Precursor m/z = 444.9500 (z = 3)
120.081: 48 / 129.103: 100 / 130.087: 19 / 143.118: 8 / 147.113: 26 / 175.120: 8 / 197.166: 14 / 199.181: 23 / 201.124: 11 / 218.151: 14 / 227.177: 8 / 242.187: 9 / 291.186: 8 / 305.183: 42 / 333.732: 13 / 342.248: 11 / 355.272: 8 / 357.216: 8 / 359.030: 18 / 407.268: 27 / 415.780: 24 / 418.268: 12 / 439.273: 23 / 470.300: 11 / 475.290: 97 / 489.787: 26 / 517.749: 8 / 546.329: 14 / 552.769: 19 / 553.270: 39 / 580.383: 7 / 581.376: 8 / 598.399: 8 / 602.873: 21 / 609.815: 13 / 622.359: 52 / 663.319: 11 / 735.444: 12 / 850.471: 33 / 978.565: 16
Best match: KLLKDLFGISAK
Confidence in the match: near certain, 99%
Elemental formula: C63H109N15O16 | Precursor mass error: +7.9 ppm | Cleavages seen: 11 of 11 | Measured neutral mass: 1331.828 Da | Order not fixed by the main ion series: none
Peaks accounted for: 120.08 = immonium F, 129.10 = y1-H2O, 130.09 = y1-NH3, 147.11 = y1, 199.18 = internal LL-CO, 201.12 = y2-NH3, 218.15 = y2, 227.18 = internal LL, 242.19 = b2, 291.19 = b5-NH3++, 305.18 = y3, 355.27 = b3, 357.22 = internal LKD, 418.27 = y4, 439.27 = parent-NH3+++, 470.30 = internal LLKD, 475.29 = y5, 489.79 = y9++, 546.33 = y10++, 580.38 = b5-H2O, 598.40 = b5, 602.87 = y11++, 622.36 = y6, 735.44 = y7, 850.47 = y8, 978.57 = y9

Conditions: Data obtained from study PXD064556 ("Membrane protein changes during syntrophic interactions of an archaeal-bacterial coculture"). Species listed for the study: Nitratidesulfovibrio vulgaris str. Hildenborough and Methanococcus maripaludis S2. Experimental condition: material: whole cells; medium: CCMA medium, anaerobic, 37 °C; time: stationary phase. The peptides come from proteins digested with trypsin. Fragmentation was carried out by HCD, with Orbitrap Exploris 480 as the instrument.